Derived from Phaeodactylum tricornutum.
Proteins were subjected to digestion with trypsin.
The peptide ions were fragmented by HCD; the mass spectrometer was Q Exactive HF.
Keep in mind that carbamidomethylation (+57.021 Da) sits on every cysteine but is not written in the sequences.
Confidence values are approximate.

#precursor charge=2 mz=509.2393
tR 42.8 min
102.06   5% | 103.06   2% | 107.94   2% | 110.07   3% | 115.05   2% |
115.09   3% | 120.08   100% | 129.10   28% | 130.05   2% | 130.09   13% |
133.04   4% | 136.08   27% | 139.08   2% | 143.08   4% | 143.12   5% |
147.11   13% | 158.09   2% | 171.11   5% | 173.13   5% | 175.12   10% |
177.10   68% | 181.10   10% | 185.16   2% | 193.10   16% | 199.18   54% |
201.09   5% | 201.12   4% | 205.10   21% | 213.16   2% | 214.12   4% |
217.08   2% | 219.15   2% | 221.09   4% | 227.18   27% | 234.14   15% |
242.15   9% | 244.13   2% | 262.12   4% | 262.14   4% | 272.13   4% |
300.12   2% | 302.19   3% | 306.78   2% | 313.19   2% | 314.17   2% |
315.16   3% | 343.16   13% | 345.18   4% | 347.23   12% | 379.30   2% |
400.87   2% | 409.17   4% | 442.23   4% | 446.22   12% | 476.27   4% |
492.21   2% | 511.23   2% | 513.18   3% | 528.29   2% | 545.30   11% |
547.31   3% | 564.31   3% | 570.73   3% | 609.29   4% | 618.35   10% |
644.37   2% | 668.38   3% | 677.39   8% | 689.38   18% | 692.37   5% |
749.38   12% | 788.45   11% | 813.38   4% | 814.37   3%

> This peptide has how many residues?
Length: 9 residues.

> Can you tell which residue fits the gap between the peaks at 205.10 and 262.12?
A difference of 57.02 is observed; it matches glycine (G), residue mass 57.02.

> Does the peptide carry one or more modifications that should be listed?
Modified: yes (oxidation on M7).

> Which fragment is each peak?
120.08 (F immonium), 129.10 (y1-18), 130.09 (y1-17), 147.11 (y1), 177.10 (a2), 205.10 (b2), 244.13 (y2-18), 262.12 (b3), 262.14 (y2), 345.18 (y3-64), 409.17 (y3), 446.22 (y4-64), 492.21 (y4-18), 545.30 (y5-64), 609.29 (y5), 692.37 (y6-64), 749.38 (y7-64), 813.38 (y7)

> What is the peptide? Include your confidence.
GFGFVTM(ox)DK, probability 99%

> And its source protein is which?
RRM domain-containing protein (PTTT1_LOCUS53764, A0A8J9XDB1), residues 41 to 49.

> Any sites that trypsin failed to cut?
Count: 0.